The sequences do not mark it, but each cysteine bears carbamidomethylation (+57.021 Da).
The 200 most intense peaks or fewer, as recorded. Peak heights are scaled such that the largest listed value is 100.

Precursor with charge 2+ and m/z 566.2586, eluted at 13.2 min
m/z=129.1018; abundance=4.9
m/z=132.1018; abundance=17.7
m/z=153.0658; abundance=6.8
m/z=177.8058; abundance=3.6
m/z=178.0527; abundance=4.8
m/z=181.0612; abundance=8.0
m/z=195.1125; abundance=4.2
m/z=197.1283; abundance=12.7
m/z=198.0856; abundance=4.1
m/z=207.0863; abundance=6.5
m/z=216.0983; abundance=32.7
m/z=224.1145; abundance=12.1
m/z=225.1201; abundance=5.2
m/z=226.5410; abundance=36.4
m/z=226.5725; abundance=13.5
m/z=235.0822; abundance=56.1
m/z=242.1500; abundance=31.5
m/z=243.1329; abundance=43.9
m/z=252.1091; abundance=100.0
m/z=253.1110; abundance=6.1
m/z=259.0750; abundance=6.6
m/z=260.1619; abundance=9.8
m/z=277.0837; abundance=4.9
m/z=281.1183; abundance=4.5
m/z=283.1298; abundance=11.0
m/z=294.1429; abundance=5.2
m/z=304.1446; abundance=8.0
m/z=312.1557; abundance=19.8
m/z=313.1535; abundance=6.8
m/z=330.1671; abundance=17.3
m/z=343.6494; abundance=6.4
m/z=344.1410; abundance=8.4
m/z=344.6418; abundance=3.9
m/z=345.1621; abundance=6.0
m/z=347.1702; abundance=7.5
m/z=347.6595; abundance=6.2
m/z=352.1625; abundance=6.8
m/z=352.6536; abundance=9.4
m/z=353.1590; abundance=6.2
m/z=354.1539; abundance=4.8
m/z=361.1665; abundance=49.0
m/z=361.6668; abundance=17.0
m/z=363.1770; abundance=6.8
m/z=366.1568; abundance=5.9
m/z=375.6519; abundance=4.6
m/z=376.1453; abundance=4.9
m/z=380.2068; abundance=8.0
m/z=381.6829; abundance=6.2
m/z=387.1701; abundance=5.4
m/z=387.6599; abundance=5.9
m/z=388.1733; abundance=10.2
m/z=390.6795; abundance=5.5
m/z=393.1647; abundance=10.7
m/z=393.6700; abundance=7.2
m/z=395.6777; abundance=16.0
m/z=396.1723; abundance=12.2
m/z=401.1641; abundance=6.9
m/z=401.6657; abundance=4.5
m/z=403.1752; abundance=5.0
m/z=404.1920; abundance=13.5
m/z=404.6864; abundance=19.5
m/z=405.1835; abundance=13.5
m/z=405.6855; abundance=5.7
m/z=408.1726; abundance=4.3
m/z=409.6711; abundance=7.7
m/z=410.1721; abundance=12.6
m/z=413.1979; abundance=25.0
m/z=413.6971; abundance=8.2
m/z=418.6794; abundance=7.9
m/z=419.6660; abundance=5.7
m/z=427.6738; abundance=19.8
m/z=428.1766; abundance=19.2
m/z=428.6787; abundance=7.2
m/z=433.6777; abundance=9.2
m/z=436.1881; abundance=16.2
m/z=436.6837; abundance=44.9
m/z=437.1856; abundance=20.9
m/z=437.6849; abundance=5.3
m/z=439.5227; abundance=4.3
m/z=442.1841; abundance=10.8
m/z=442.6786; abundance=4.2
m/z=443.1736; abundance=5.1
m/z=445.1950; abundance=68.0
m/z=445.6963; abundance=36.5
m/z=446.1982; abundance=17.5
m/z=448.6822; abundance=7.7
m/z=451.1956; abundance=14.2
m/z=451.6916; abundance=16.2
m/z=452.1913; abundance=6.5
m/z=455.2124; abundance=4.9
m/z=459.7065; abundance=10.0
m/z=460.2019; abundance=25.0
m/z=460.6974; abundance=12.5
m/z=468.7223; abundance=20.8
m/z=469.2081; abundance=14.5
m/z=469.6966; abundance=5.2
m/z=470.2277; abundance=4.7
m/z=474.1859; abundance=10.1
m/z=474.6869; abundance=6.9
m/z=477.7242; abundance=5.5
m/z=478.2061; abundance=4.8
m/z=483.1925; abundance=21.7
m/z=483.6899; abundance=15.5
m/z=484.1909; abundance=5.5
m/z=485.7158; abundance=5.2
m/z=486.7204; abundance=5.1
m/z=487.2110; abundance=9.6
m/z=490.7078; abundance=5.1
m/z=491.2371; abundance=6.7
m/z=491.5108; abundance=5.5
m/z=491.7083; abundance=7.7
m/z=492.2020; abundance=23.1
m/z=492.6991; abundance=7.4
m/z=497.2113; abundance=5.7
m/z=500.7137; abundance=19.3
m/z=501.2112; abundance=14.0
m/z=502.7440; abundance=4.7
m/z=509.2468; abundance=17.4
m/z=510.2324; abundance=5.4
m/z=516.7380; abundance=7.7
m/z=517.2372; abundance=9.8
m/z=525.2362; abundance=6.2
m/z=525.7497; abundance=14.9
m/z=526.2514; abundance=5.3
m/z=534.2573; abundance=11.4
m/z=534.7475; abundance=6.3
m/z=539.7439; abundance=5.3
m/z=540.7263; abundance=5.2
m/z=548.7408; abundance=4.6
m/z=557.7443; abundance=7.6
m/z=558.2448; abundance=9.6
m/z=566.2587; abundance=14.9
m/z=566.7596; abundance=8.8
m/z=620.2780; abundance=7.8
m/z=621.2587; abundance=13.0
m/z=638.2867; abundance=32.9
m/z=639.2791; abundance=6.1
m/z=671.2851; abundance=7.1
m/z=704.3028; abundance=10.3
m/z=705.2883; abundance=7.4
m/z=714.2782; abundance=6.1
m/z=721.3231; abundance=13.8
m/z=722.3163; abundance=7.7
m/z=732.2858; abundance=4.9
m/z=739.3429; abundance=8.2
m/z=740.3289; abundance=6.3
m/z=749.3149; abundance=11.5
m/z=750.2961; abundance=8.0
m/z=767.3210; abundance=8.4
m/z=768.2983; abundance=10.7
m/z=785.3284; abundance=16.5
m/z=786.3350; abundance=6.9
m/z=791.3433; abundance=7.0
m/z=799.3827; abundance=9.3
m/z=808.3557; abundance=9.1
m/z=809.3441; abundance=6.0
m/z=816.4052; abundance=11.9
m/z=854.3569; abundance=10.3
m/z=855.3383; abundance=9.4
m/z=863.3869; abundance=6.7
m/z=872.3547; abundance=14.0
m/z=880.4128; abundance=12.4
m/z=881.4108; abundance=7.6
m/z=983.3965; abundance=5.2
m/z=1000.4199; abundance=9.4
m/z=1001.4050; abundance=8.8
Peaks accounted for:
132.1018 → y1
260.1619 → y2
880.4128 → y7
252.1091 → b2
380.2068 → b3
509.2468 → b4
638.2867 → b5
785.3284 → b6
393.1647 → b6++
872.3547 → b7
436.6837 → b7++
1000.4199 → b8
500.7137 → b8++
242.1500 → y2-H2O
243.1329 → y2-NH3
330.1671 → y3-NH3
863.3869 → y7-NH3
235.0822 → b2-NH3
363.1770 → b3-NH3
491.2371 → b4-H2O
620.2780 → b5-H2O
621.2587 → b5-NH3
767.3210 → b6-H2O
768.2983 → b6-NH3
808.3557 → b7-CH4SO
854.3569 → b7-H2O
855.3383 → b7-NH3
427.6738 → b7-H2O++
983.3965 → b8-NH3
491.7083 → b8-H2O++
492.2020 → b8-NH3++
224.1145 → a2
534.2573 → p-CH4SO++
557.7443 → p-NH3++
566.2587 → p++
253.1110 → b2 isotope
393.6700 → b6++ isotope
428.1766 → b7-H2O++ isotope
428.6787 → b7-H2O++ 2nd isotope
437.1856 → b7++ isotope
437.6849 → b7++ 2nd isotope
492.6991 → b8-NH3++ isotope
501.2112 → b8++ isotope
558.2448 → p-NH3++ isotope
566.7596 → p++ isotope
786.3350 → b6 isotope
881.4108 → y7 isotope
Likeliest peptide: NHKEEM(ox)SQL
Conf.: almost certain
Other contenders: none found
Modified residues: oxidation on M6 | Explained intensity: 39% | Cleavages seen: 7 of 8 | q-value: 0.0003 | Source protein: Keratin, type I cytoskeletal 9 (KRT9, P35527) | Species: Homo sapiens | Peptide ends: one end was not made by the enzyme

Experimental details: The analysed material came from Fervidobacterium changbaicum. Conditions of this sample: strain: CBS-1; genome: CP026721. enzyme=trypsin. Run on Orbitrap Exploris 480.